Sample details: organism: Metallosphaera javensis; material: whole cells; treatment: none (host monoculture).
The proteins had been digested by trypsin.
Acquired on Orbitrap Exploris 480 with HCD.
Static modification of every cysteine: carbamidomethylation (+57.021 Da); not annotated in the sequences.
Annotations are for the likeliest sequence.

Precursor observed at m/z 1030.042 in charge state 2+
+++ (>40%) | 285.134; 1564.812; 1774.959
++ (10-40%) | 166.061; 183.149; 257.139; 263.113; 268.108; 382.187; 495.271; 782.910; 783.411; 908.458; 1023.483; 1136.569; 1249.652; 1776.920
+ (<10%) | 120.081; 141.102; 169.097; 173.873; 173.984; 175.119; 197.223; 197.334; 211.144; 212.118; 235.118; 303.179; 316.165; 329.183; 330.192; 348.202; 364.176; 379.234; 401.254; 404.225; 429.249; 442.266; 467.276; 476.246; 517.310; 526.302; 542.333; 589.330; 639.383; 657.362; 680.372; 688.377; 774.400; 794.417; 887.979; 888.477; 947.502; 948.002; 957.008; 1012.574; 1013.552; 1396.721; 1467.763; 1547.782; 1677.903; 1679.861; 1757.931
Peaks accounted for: y1+ +R = 175.119; y2+ +Q = 303.179; y3+ +T = 404.225; y4+ +L = 517.310; y5+ +Y = 680.372; y6+ +N = 794.417; y7+ +N = 908.458; y8+ +D = 1023.483; y9+ +L = 1136.569; y10+ +L = 1249.652; y11+ +F = 1396.721; y12+ +A = 1467.763; y13+ +P = 1564.812; y13++ = 782.910; y14+ +L = 1677.903; y15+ +P = 1774.959; y15++ = 887.979; b2+ +FH = 285.134; b3+ +P = 382.187; b4+ +L = 495.271; y13-NH3+ = 1547.782; y13-NH3++ = 774.400; y15-NH3+ = 1757.931; y16-H2O++ = 947.502; y16-NH3++ = 948.002; b3-H2O+ = 364.176; a2+ = 257.139; a4+ = 467.276; internal PA-CO = 141.102; internal PA = 169.097; internal PL-CO = 183.149; internal PL = 211.144; internal HP = 235.118; internal PAF = 316.165; internal HPL = 348.202; internal PLPA = 379.234; internal LPAF = 429.249; internal PLPAF = 526.302; internal PAFLL = 542.333; internal PLPAFL = 639.383; internal PAFLLD = 657.362; imm(F) = 120.081; y13++ 13C = 783.411; y15++ 13C = 888.477
Sequences that fit:
1. FHPLPAFLLDNNYLTQR: 0.99
Modified residues: none
Observed mass: 2058.069 Da